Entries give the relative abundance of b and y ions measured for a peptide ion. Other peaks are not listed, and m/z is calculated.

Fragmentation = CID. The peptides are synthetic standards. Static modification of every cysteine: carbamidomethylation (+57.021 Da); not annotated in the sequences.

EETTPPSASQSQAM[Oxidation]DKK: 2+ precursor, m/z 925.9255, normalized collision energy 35
275.208 / 2 [y2];
537.270 / 1 [y4];
608.307 / 2 [y5];
647.309 / 2 [y12++];
655.293 / 5 [b6];
695.835 / 100 [y13++];
736.366 / 1 [y6];
746.359 / 9 [y14++];
796.883 / 9 [y15++];
813.362 / 2 [b8];
823.398 / 5 [y7];
852.873 / 1 [b16++];
861.404 / 6 [y16++];
900.395 / 2 [b9];
1038.488 / 7 [y9];
1109.526 / 4 [y10];
1196.558 / 1 [y11];
1293.610 / 7 [y12];
1314.581 / 1 [b13];
1390.663 / 20 [y13];
1576.643 / 6 [b15]

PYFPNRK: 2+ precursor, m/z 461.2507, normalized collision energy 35
261.123 / 58 [b2];
331.193 / 12 [y5++];
388.198 / 3 [b6++];
408.192 / 33 [b3];
412.724 / 7 [y6++];
417.257 / 4 [y3];
514.310 / 91 [y4];
661.378 / 100 [y5];
775.389 / 2 [b6];
824.441 / 13 [y6]

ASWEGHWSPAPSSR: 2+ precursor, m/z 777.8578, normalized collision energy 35
446.236 / 27 [y4];
512.752 / 9 [y9++];
517.273 / 3 [y5];
541.262 / 6 [y10++];
605.784 / 4 [y11++];
614.326 / 71 [y6];
668.279 / 35 [b6];
690.802 / 3 [b13++];
698.823 / 23 [y12++];
701.358 / 100 [y7];
742.339 / 9 [y13++];
854.358 / 58 [b7];
887.437 / 66 [y8];
941.390 / 37 [b8];
1024.496 / 15 [y9];
1038.443 / 1 [b9];
1081.517 / 30 [y10];
1109.480 / 22 [b10];
1210.560 / 6 [y11];
1293.565 / 1 [b12]

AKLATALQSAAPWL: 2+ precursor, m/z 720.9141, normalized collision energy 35
318.181 / 5 [y2];
384.261 / 2 [b4];
415.234 / 60 [y3];
485.308 / 3 [b5];
486.271 / 14 [y4];
556.345 / 5 [b6];
557.308 / 3 [y5];
562.327 / 2 [b12++];
644.340 / 7 [y6];
655.367 / 12 [b13++];
669.429 / 12 [b7];
772.399 / 10 [y7];
797.488 / 14 [b8];
884.520 / 4 [b9];
885.483 / 7 [y8];
955.557 / 17 [b10];
956.520 / 9 [y9];
1026.594 / 100 [b11];
1057.568 / 4 [y10];
1123.647 / 2 [b12];
1128.605 / 1 [y11];
1241.689 / 2 [y12]

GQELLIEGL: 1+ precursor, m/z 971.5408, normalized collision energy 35
315.130 / 2 [b3];
428.214 / 7 [b4];
431.250 / 2 [y4];
541.298 / 38 [b5];
544.334 / 7 [y5];
654.382 / 78 [b6];
657.418 / 6 [y6];
783.425 / 100 [b7];
786.461 / 5 [y7];
840.446 / 53 [b8]

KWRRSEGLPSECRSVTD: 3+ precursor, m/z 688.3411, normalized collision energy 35
235.092 / 13 [y2];
314.196 / 10 [b4++];
357.712 / 10 [b5++];
421.193 / 6 [y4];
422.233 / 58 [b6++];
450.744 / 32 [b7++];
471.283 / 6 [b3];
477.203 / 6 [y8++];
507.286 / 45 [b8++];
525.730 / 42 [y9++];
555.812 / 16 [b9++];
577.294 / 42 [y5];
582.272 / 3 [y10++];
599.328 / 23 [b10++];
610.782 / 23 [y11++];
627.384 / 3 [b4];
663.849 / 87 [b11++];
718.820 / 13 [y13++];
737.325 / 77 [y6];
743.865 / 6 [b12++];
796.870 / 13 [y14++];
821.915 / 10 [b13++];
843.458 / 10 [b6];
865.431 / 3 [b14++];
866.367 / 29 [y7];
874.921 / 6 [y15++];
900.480 / 6 [b7];
914.965 / 6 [b15++];
953.399 / 32 [y8];
1050.452 / 100 [y9];
1163.536 / 6 [y10];
1220.558 / 26 [y11];
1436.632 / 3 [y13]

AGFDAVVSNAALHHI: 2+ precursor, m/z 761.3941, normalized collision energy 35
269.161 / 8 [y2];
276.134 / 1 [b3];
388.214 / 9 [y7++];
391.161 / 8 [b4];
406.220 / 14 [y3];
462.198 / 13 [b5];
481.264 / 1 [y9++];
519.304 / 11 [y4];
530.799 / 4 [y10++];
561.267 / 29 [b6];
566.317 / 6 [y11++];
590.341 / 16 [y5];
623.831 / 7 [y12++];
627.317 / 2 [b13++];
660.335 / 13 [b7];
661.378 / 15 [y6];
695.847 / 55 [b14++];
697.365 / 12 [y13++];
725.875 / 7 [y14++];
747.367 / 4 [b8];
775.421 / 14 [y7];
861.410 / 2 [b9];
862.453 / 80 [y8];
932.447 / 8 [b10];
961.521 / 100 [y9];
1003.484 / 6 [b11];
1060.590 / 28 [y10];
1116.568 / 9 [b12];
1131.627 / 8 [y11];
1246.654 / 2 [y12];
1253.627 / 10 [b13];
1390.686 / 3 [b14]

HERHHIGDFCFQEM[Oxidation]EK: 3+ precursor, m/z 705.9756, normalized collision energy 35
267.109 / 2 [b2];
276.155 / 4 [y2];
276.620 / 1 [y4++];
280.638 / 2 [b4++];
340.650 / 2 [y5++];
349.168 / 17 [b5++];
405.710 / 23 [b6++];
423.191 / 25 [y3];
434.220 / 5 [b7++];
491.734 / 68 [b8++];
494.199 / 1 [y7++];
552.233 / 7 [y4];
560.269 / 14 [b4];
565.268 / 7 [b9++];
567.733 / 1 [y8++];
625.247 / 2 [y9++];
645.283 / 14 [b10++];
653.758 / 1 [y10++];
680.292 / 6 [y5];
697.328 / 100 [b5];
718.817 / 2 [b11++];
778.829 / 12 [y12++];
782.847 / 15 [b12++];
810.412 / 2 [b6];
827.360 / 9 [y6];
847.359 / 26 [y13++];
920.886 / 9 [b14++];
925.409 / 12 [y14++];
982.460 / 6 [b8];
985.407 / 19 [b15++];
987.391 / 10 [y7];
989.930 / 10 [y15++];
1134.459 / 27 [y8];
1249.486 / 5 [y9];
1306.508 / 21 [y10];
1419.592 / 4 [y11]

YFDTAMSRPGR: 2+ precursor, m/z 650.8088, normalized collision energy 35
311.139 / 3 [b2];
329.193 / 15 [y3];
352.187 / 1 [y6++];
387.706 / 3 [y7++];
426.166 / 5 [b3];
438.229 / 100 [y8++];
485.294 / 2 [y4];
486.716 / 1 [b8++];
495.743 / 10 [y9++];
527.214 / 2 [b4];
569.277 / 5 [y10++];
572.326 / 5 [y5];
598.251 / 3 [b5];
703.367 / 4 [y6];
729.291 / 2 [b6];
774.404 / 3 [y7];
816.323 / 3 [b7];
875.452 / 1 [y8];
972.424 / 19 [b8];
990.479 / 3 [y9];
1126.499 / 4 [b10]

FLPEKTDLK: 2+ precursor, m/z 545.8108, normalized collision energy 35
260.197 / 23 [y2];
261.160 / 11 [b2];
415.735 / 100 [y7++];
472.277 / 3 [y8++];
476.271 / 1 [y4];
604.366 / 3 [y5];
733.409 / 1 [y6];
830.462 / 56 [y7];
831.425 / 51 [b7];
944.509 / 2 [b8]

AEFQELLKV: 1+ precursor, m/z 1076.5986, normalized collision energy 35
348.155 / 11 [b3];
359.265 / 3 [y3];
472.349 / 11 [y4];
476.214 / 10 [b4];
601.392 / 10 [y5];
605.257 / 22 [b5];
718.341 / 82 [b6];
729.451 / 3 [y6];
831.425 / 100 [b7];
876.519 / 40 [y7];
959.520 / 10 [b8]

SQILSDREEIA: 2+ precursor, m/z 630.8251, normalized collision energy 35
203.139 / 5 [y2];
329.182 / 5 [b3];
442.266 / 6 [b4];
465.238 / 2 [b8++];
523.280 / 2 [y9++];
529.759 / 70 [b9++];
586.301 / 100 [b10++];
587.309 / 45 [y10++];
617.325 / 3 [y5];
644.325 / 2 [b6];
732.352 / 7 [y6];
800.426 / 4 [b7];
819.384 / 19 [y7];
929.469 / 5 [b8];
932.468 / 9 [y8];
1058.511 / 54 [b9]